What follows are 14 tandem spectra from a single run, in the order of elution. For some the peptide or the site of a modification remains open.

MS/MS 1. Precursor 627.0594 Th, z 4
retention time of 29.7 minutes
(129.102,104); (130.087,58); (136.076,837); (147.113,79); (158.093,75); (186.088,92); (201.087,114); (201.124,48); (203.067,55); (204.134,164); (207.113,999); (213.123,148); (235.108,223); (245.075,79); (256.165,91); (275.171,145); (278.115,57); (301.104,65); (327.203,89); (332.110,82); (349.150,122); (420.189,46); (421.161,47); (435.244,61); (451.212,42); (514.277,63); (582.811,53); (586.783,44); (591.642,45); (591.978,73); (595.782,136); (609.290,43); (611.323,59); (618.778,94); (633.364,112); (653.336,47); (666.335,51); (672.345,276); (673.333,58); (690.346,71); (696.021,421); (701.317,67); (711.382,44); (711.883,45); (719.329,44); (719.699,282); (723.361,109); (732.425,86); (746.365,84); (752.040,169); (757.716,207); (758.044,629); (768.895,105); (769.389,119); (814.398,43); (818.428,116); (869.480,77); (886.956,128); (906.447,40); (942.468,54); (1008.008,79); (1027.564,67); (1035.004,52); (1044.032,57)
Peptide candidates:
  AYNAAGGQHVDSIGHGTHVSGTIAGK (prob. 0.99)
Order not fixed by the main ion series: A1-Y2, G7-Q8, S12-I13, G16-T17, S20-I23
Fragment ions: 147.113: y1; 204.134: y2; 275.171: y3; 633.364: y7; 732.425: y8; 869.480: y9; 435.244: y9++; 1027.564: y11; 514.277: y11++; 582.811: y12++; 611.323: y13++; 711.382: y15++; 768.895: y16++; 818.428: y17++; 886.956: y18++; 591.642: y18+++; 653.336: y20+++; 1008.008: y21++; 672.345: y21+++; 696.021: y22+++; 719.699: y23+++; 757.716: y24+++; 235.108: b2; 349.150: b3; 420.189: b4; 129.102: y1-H2O; 130.087: y1-NH3; 942.468: y19-NH3++; 1035.004: y22-NH3++; 207.113: a2; 158.093: int. NA-CO; 186.088: int. NA; 201.124: int. SI; 203.067: int. DS; 278.115: int. YN; 136.076: Imm-Y; 591.978: y18+++ iso1; 711.883: y15++ iso1

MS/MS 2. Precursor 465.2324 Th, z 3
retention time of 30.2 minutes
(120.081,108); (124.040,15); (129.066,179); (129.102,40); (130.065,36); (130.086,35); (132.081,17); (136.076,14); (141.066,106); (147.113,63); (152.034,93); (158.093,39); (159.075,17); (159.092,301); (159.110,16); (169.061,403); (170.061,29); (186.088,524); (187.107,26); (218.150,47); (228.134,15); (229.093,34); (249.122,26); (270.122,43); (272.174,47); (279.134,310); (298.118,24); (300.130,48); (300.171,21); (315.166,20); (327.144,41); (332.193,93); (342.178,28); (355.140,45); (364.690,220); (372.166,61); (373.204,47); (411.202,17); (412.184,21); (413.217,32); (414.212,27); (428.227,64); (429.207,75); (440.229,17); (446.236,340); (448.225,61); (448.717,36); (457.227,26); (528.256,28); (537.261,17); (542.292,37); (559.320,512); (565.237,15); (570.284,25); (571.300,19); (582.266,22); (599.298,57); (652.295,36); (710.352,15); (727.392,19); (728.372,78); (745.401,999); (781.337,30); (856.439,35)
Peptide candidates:
  EYQLNDALNQGK selected as M+1 (prob. 0.80)
Fragment ions: 147.113: y1; 332.193: y3; 446.236: y4; 559.320: y5; 129.102: y1-H2O; 130.086: y1-NH3; 187.107: y2-NH3; 315.166: y3-NH3; 428.227: y4-H2O; 429.207: y4-NH3; 542.292: y5-NH3; 300.130: int. NQG; 413.217: int. LNQG; 136.076: Imm-Y

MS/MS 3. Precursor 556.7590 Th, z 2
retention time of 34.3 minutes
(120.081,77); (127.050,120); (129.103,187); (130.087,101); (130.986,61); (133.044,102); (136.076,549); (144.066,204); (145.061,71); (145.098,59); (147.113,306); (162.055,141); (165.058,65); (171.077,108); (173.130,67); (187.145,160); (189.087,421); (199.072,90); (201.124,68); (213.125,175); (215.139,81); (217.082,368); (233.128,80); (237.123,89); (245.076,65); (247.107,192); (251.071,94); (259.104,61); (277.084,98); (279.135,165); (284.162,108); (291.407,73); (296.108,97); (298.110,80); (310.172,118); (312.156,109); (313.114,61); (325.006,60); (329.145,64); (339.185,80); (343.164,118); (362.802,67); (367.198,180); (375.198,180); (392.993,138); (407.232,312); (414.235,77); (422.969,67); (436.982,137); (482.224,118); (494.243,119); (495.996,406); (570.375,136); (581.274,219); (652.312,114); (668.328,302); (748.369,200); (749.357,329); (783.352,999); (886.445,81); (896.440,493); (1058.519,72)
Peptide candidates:
  DTIDSVDGYK (prob. 0.99)
Order not fixed by the main ion series: D1-T2, S5-V6, G8-Y9
Fragment ions: 147.113: y1; 367.198: y3; 482.224: y4; 668.328: y6; 783.352: y7; 896.440: y8; 217.082: b2; 129.103: y1-H2O; 130.087: y1-NH3; 199.072: b2-H2O; 312.156: b3-H2O; 189.087: a2; 187.145: int. TI-CO; 215.139: int. TI; 136.076: Imm-Y

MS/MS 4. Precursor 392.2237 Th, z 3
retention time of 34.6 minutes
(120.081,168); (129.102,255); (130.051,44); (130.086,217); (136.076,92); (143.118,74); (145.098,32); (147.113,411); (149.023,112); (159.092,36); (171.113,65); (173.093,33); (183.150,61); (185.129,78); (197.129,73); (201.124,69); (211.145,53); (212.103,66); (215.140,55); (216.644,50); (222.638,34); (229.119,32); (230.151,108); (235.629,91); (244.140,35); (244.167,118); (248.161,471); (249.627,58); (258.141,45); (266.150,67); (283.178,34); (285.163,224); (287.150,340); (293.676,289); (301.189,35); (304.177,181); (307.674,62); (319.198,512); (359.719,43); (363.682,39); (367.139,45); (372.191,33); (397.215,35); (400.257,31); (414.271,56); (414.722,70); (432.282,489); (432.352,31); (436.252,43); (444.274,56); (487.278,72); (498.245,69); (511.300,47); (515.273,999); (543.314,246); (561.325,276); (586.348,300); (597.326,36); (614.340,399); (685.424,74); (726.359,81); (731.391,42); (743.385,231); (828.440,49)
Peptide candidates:
  FRPNVEIATK (prob. 0.99)
Order not fixed by the main ion series: F1-R2, P3-N4
Fragment ions: 147.113: y1; 248.161: y2; 319.198: y3; 432.282: y4; 216.644: y4++; 561.325: y5; 436.252: y8++; 304.177: b2; 515.273: b4; 258.141: b4++; 614.340: b5; 307.674: b5++; 743.385: b6; 372.191: b6++; 129.102: y1-H2O; 130.086: y1-NH3; 230.151: y2-H2O; 301.189: y3-H2O; 414.271: y4-H2O; 543.314: y5-H2O; 287.150: b2-NH3; 498.245: b4-NH3; 249.627: b4-NH3++; 726.359: b6-NH3; 363.682: b6-NH3++; 487.278: a4; 586.348: a5; 145.098: int. AT-CO; 173.093: int. AT; 185.129: int. IA; 201.124: int. VE-CO; 212.103: int. PN; 229.119: int. VE; 120.081: Imm-F

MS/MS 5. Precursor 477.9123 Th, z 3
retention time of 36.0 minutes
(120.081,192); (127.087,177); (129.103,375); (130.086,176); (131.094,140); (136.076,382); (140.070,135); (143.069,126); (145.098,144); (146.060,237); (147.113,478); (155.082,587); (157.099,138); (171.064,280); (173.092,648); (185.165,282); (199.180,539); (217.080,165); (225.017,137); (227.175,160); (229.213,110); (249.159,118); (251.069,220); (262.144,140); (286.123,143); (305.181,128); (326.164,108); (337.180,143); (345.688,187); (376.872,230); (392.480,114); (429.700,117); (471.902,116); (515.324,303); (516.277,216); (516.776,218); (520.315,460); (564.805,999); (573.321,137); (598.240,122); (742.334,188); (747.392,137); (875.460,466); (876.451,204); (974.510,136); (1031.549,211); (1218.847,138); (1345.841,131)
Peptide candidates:
  ATMPGVGATLRDDK (prob. 0.99)
Order not fixed by the main ion series: A1-T2, G5-V6, G7-A8, T9-D12
Fragment ions: 147.113: y1; 262.144: y2; 747.392: y6; 875.460: y8; 1031.549: y10; 516.277: y10++; 564.805: y11++; 376.872: y11+++; 173.092: b2; 129.103: y1-H2O; 130.086: y1-NH3; 155.082: b2-H2O; 286.123: b3-H2O; 145.098: a2; 157.099: int. GV; 516.776: y10++ iso1

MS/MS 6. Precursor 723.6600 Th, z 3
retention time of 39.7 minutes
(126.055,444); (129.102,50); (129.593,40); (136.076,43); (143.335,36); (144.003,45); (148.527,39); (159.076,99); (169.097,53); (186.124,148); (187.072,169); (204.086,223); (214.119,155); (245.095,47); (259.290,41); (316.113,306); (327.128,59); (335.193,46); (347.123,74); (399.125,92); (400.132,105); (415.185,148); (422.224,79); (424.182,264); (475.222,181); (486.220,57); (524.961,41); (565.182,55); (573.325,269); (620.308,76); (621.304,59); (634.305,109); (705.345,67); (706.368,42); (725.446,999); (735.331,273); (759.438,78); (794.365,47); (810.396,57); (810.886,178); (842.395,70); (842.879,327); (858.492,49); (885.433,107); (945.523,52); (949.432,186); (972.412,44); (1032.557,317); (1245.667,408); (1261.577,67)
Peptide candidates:
  DAEVAPPNDPVDPM[Oxidation]APDSSTK (prob. 0.99)
Order not fixed by the main ion series: D1-A2, P6-N8, D9-D12, P13-M14, P16-D17, S19-K21
Fragment ions: 335.193: y3; 422.224: y4; 634.305: y6; 705.345: y7; 949.432: y9; 475.222: y9++; 842.395: y16++; 187.072: b2; 316.113: b3; 415.185: b4; 486.220: b5; 794.365: b8; 129.102: y1-H2O; 885.433: y9-CH4SO; 159.076: a2; 327.128: int. PND; 424.182: int. PPND; 620.308: int. PPNDPV

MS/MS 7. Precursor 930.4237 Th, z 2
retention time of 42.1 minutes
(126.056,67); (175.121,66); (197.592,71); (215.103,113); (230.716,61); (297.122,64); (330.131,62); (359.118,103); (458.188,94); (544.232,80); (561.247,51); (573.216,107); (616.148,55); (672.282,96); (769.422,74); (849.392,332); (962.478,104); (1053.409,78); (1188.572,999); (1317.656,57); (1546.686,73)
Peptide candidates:
  VDVDDQPEISQEC[Carbamidomethyl]GIR (prob. 0.90)
Order not fixed by the main ion series: V1-D2, P7-E8, S10-I15
Fragment ions: 175.121: y1; 849.392: y7; 962.478: y8; 1188.572: y10; 1546.686: y13; 215.103: b2; 544.232: b5; 672.282: b6; 330.131: int. DVD; 359.118: int. DDQ; 458.188: int. VDDQ

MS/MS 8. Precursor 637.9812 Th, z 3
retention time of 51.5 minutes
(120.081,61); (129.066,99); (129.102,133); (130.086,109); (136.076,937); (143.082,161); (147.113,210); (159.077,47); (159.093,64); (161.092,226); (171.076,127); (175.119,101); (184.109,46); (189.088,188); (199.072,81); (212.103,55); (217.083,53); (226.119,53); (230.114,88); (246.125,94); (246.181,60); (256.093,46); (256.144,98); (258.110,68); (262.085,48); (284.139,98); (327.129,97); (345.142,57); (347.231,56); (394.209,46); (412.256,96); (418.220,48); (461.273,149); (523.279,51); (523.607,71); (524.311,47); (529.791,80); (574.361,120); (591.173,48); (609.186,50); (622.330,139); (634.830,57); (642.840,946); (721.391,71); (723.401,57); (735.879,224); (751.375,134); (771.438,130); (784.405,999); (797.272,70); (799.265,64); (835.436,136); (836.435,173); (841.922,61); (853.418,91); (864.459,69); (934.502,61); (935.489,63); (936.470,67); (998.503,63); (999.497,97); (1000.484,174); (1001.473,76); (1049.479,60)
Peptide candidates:
  AGTDPWPEYPRPQLER (prob. 0.90)
Order not fixed by the main ion series: A1-G2, P7-E8, Y9-E15
Fragment ions: 175.119: y1; 529.791: y8++; 642.840: y10++; 735.879: y11++; 784.405: y12++; 841.922: y13++; 129.066: b2; 230.114: b3; 345.142: b4; 212.103: b3-H2O; 327.129: b4-H2O; 159.077: int. GT; 189.088: int. TD-CO; 199.072: int. TD-H2O; 217.083: int. TD; 226.119: int. PQ; 256.144: int. PW-CO; 284.139: int. PW; 136.076: Imm-Y; 159.093: Imm-W

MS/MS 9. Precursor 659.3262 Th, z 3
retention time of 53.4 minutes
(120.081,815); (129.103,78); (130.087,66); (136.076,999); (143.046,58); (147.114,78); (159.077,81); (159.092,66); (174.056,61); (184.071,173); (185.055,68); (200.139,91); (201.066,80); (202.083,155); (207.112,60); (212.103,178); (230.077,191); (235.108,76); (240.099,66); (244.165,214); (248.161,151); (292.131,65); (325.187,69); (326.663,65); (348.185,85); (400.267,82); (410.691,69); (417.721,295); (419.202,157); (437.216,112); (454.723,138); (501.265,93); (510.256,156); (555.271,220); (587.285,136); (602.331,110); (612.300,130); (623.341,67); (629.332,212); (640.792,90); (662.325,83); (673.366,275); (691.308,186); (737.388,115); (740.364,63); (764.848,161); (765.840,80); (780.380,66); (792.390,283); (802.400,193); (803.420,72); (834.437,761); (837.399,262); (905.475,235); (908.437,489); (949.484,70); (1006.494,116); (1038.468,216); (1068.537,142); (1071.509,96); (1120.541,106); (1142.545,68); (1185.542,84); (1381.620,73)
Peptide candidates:
  VFHGNPAGGAYAPNIFDTK (prob. 0.99)
Order not fixed by the main ion series: V1-N5, A7-G8, F16-D17
Fragment ions: 147.114: y1; 248.161: y2; 510.256: y4; 623.341: y5; 737.388: y6; 834.437: y7; 417.721: y7++; 905.475: y8; 1068.537: y9; 555.271: b5; 326.663: b6++; 780.380: b8; 837.399: b9; 419.202: b9++; 908.437: b10; 454.723: b10++; 1071.509: b11; 1142.545: b12; 129.103: y1-H2O; 130.087: y1-NH3; 410.691: b9-NH3++; 207.112: int. AY-CO; 212.103: int. NP; 235.108: int. AY; 292.131: int. GAY; 325.187: int. PNI; 587.285: int. PNIFD; 120.081: Imm-F; 136.076: Imm-Y
Probably mixed in: DALHPQFDNFYQEQPK/3 at m/z 659.64, with 244.165: y2; 437.216: b4; 501.265: y4; 662.325: b6; 792.390: y6; 1038.468: b9; 1185.542: b10

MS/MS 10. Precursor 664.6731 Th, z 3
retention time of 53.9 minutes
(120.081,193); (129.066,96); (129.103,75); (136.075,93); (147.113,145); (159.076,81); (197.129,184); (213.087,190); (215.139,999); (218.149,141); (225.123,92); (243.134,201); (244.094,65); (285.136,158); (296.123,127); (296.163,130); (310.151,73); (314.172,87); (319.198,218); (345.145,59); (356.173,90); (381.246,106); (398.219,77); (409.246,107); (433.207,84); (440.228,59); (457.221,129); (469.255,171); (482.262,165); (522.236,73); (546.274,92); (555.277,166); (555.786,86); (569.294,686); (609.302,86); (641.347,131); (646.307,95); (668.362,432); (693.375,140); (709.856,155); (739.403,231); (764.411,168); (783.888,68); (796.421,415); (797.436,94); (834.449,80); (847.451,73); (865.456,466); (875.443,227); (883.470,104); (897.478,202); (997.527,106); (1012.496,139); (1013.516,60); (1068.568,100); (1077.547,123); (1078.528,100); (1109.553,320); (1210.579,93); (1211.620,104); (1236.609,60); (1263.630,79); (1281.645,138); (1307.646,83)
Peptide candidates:
  EIAIFHATPDTGAVSYTAK (prob. 0.99)
Order not fixed by the main ion series: E1-I2, I4-F5
Fragment ions: 147.113: y1; 218.149: y2; 319.198: y3; 482.262: y4; 569.294: y5; 668.362: y6; 739.403: y7; 796.421: y8; 897.478: y9; 1012.496: y10; 1109.553: y11; 555.277: y11++; 1210.579: y12; 1281.645: y13; 709.856: y14++; 875.443: y17++; 243.134: b2; 314.172: b3; 883.470: b8; 129.103: y1-H2O; 440.228: y9-H2O++; 546.274: y11-H2O++; 1263.630: y13-H2O; 225.123: b2-H2O; 296.163: b3-H2O; 409.246: b4-H2O; 693.375: b6-H2O; 764.411: b7-H2O; 865.456: b8-H2O; 1077.547: b10-H2O; 215.139: a2; 129.066: int. GA; 159.076: int. TG; 213.087: int. PD; 285.136: int. FH; 310.151: int. HAT; 356.173: int. FHA; 398.219: int. IFH; 457.221: int. FHAT; 469.255: int. AIFH; 120.081: Imm-F; 136.075: Imm-Y

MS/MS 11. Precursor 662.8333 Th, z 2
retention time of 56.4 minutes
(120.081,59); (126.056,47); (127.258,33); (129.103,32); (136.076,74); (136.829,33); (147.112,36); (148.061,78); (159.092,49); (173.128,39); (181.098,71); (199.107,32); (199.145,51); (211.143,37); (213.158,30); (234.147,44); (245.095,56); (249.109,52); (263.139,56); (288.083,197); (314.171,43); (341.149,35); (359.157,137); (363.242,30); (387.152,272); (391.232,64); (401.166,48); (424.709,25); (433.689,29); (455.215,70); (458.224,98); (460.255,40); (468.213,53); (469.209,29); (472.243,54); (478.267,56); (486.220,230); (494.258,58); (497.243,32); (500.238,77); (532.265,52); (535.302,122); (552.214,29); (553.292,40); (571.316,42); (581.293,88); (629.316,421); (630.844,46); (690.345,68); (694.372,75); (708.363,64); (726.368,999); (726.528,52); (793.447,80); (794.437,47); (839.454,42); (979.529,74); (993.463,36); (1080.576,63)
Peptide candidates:
  M[Oxidation]PTWVISPYSK (prob. 0.99)
Order not fixed by the main ion series: M1-P2, P8-Y9
Fragment ions: 147.112: y1; 234.147: y2; 494.258: y4; 581.293: y5; 694.372: y6; 793.447: y7; 979.529: y8; 1080.576: y9; 245.095: b2; 129.103: y1-H2O; 181.098: b2-CH4SO; 726.368: b6-H2O; 136.076: Imm-Y; 159.092: Imm-W

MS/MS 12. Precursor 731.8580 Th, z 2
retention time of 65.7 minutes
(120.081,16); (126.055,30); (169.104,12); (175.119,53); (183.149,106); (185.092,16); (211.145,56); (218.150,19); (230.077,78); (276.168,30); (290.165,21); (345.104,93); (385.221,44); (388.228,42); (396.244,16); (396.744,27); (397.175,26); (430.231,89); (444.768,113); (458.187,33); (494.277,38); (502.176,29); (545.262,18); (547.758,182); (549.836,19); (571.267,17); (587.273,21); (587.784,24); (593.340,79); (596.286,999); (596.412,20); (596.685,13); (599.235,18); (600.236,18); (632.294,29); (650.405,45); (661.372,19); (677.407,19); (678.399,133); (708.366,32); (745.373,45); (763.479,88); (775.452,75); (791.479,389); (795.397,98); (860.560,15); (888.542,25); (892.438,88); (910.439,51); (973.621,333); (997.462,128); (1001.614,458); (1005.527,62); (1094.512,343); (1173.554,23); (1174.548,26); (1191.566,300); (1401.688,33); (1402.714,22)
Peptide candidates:
  NDDILFLSDPDAK (prob. 0.90)
Order not fixed by the main ion series: N1-D2, P10-D11, A12-K13
Fragment ions: 218.150: y2; 430.231: y4; 545.262: y5; 632.294: y6; 745.373: y7; 892.438: y8; 1005.527: y9; 230.077: b2; 345.104: b3; 458.187: b4; 571.267: b5; 120.081: Imm-F
Probably mixed in: LDRPPVIPLPPSDSDVTAFR/3 at m/z 731.39, with 175.119: y1; 385.221: b3; 593.340: y5; 678.399: b6; 708.366: y6; 791.479: b7; 795.397: y7; 997.462: y9; 1001.614: b9; 1094.512: y10; 1191.566: y11

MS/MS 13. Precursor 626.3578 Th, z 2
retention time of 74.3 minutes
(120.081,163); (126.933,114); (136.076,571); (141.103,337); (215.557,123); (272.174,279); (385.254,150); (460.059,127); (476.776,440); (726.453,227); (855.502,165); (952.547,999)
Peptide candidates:
  IWPEELVPLR (prob. 0.90)
Order not fixed by the main ion series: I1-W2, E5-V7, P8-R10
Fragment ions: 385.254: y3; 726.453: y6; 855.502: y7; 952.547: y8; 476.776: y8++; 272.174: a2

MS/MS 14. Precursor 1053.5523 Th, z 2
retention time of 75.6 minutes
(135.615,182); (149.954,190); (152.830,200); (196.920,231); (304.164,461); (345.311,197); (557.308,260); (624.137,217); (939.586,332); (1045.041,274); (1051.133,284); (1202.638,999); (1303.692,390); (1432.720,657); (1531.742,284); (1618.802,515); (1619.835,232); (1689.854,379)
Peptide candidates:
  VGFLASVETPASIEAASELSK (prob. 0.90)
Order not fixed by the main ion series: V1-F3, S6-V7, P10-K21
Fragment ions: 1202.638: y12; 1303.692: y13; 1432.720: y14; 1618.802: y16; 1689.854: y17; 304.164: b3; 557.308: b6-H2O; 1045.041: parent-NH3++

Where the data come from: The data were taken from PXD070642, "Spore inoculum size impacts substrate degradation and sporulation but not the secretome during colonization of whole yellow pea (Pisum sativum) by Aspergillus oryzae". Species listed for the study: Lathyrus oleraceus and Aspergillus oryzae RIB40. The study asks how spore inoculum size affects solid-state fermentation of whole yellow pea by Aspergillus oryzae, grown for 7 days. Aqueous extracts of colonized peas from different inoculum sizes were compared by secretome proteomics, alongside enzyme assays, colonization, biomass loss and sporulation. Protease used: trypsin. Instrument = Orbitrap Exploris 480.